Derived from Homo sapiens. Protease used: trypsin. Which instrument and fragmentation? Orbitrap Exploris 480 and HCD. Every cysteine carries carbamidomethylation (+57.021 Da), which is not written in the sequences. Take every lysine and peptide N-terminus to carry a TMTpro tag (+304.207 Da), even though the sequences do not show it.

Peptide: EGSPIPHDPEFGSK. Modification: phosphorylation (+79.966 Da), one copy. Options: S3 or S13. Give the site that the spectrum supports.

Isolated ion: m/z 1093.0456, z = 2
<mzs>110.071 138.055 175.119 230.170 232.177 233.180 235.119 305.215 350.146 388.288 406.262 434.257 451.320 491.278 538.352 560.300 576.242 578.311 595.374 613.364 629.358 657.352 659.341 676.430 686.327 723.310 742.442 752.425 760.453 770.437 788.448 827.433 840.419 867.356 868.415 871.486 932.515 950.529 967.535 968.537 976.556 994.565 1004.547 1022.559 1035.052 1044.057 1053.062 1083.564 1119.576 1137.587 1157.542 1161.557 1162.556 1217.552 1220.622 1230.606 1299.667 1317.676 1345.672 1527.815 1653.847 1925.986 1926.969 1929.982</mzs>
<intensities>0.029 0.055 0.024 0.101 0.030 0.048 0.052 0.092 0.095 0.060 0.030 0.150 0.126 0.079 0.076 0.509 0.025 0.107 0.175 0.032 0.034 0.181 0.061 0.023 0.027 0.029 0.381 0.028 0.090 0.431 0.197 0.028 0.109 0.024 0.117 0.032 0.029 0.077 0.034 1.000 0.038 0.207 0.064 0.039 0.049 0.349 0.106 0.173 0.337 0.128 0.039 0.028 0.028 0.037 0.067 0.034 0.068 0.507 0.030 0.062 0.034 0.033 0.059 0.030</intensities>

The site turns out to be S3: EGS[Phospho]PIPHDPEFGSK. When tested against y4+ at 742.442, y6+ at 968.537 and y9+ at 1317.676, the placement at S3 holds and the placement at S13 does not.

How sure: 0.99
Assigned peaks: 110.071 imm(H), 235.119 PH internal, 305.215 tag ion, 350.146 PHD internal, 406.262 a1+, 434.257 b1+, 451.320 y1+, 491.278 b2+, 538.352 y2+, 560.300 b3-H3PO4+, 576.242 PHDPE internal, 595.374 y3+, 657.352 b4-H3PO4+, 659.341 y9++, 723.310 PHDPEF internal, 742.442 y4+, 770.437 b5-H3PO4+, 827.433 y13-H3PO4++, 840.419 a5+, 868.415 b5+, 871.486 y5+, 950.529 y6-H2O+, 968.537 y6+, 1004.547 b7-H3PO4+, 1044.057 prec-H3PO4++, 1083.564 y7+, 1119.576 b8-H3PO4+, 1217.552 b8+, 1220.622 y8+, 1299.667 y9-H2O+, 1317.676 y9+, 1345.672 b10-H3PO4+, 1527.815 y11+, 1653.847 y13-H3PO4+